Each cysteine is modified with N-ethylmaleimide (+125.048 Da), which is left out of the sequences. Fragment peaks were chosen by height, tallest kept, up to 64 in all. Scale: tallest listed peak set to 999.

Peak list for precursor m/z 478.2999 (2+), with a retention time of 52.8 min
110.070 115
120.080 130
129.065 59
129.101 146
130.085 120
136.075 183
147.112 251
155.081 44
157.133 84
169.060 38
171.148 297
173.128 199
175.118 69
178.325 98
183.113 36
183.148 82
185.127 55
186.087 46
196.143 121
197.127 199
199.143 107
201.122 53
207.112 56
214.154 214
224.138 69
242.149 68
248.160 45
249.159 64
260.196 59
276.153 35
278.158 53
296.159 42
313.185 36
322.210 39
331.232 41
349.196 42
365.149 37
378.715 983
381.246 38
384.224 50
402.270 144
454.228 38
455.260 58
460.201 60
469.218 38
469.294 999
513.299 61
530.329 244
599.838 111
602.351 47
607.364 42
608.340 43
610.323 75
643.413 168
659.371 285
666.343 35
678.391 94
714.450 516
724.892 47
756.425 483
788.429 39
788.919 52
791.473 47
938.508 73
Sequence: QIALQAAIK, probability 99%
Elemental formula: C43H78N12O12
Calculated monoisotopic mass: 954.5862 Da
Mass error: -1.0 ppm
Intensity explained: 42%
Observed mass: 954.585 Da
Order not shown by the fragments: Q1-I2
What each peak is: {"y1-H2O": 129.101, "y1-NH3": 130.085, "y1": 147.112, "a2": 214.154, "b2-H2O": 224.138, "b2": 242.149, "y2": 260.196, "b3-NH3": 296.159, "b3": 313.185, "y6^2": 322.210, "y3": 331.232, "int ALQA": 384.224, "y4": 402.270, "precursor-H2O^2": 469.294, "y5-NH3": 513.299, "y5": 530.329, "b6-NH3": 608.340, "y6": 643.413, "b7-H2O": 678.391, "y7": 714.450, "b8-H2O": 791.473}

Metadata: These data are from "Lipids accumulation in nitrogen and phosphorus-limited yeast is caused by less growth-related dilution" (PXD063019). The study covers Yarrowia lipolytica and Rhodotorula toruloides. Sample conditions: strain: IFO0880; material: cells; method: label-free data-dependent acquisition, Orbitrap Fusion Lumos. Enzymatic digestion was performed using trypsin. The peptide ions were fragmented by HCD.